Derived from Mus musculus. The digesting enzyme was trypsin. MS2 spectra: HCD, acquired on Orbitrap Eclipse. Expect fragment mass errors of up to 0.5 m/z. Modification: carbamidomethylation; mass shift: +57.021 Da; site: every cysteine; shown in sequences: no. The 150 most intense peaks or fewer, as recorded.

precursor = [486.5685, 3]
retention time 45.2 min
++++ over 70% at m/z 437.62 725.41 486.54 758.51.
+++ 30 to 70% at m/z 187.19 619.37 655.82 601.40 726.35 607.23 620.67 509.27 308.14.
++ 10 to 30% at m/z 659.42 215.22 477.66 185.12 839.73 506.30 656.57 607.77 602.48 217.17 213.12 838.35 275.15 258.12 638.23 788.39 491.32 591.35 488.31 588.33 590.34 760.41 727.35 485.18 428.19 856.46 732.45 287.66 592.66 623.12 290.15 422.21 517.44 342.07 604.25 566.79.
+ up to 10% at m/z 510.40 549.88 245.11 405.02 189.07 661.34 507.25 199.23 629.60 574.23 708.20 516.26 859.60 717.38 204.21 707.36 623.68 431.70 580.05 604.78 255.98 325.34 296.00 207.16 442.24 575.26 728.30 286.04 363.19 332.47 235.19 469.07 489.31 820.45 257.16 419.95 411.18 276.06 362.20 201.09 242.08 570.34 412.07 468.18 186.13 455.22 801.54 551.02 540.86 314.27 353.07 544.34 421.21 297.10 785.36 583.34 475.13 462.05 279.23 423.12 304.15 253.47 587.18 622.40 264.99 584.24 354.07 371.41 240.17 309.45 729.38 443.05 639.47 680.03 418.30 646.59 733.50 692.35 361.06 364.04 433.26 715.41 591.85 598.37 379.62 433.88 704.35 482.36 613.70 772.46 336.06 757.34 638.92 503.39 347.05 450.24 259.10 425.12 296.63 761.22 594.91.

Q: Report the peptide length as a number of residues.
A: The peptide has 13 residues.

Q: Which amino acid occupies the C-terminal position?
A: K, lysine.

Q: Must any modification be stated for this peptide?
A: The answer is no.

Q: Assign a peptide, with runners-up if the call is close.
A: FPDELEHVESAGK
How sure: 99%
Other candidates: -

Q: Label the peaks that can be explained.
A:
| m/z | ion |
|---|---|
| 204.21 | y2 |
| 217.17 | a2 |
| 245.11 | b2 |
| 275.15 | y3 |
| 362.20 | y4 |
| 437.62 | y12^3 |
| 491.32 | y5 |
| 549.88 | y10^2 |
| 590.34 | y6 |
| 607.23 | y11^2 |
| 655.82 | y12^2 |
| 856.46 | y8 |

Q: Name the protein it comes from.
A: Protein diaphanous homolog 2 (Diaph2, O70566), residues 891 to 903.

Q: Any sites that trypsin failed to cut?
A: No site was missed.

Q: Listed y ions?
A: y2, y3, y4, y5, y6, y8, y10, y11 and y12.

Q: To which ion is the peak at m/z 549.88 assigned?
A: What appears at m/z 549.88 is y10^2, namely the last 10 residues (ELEHVESAGK), charge 2+.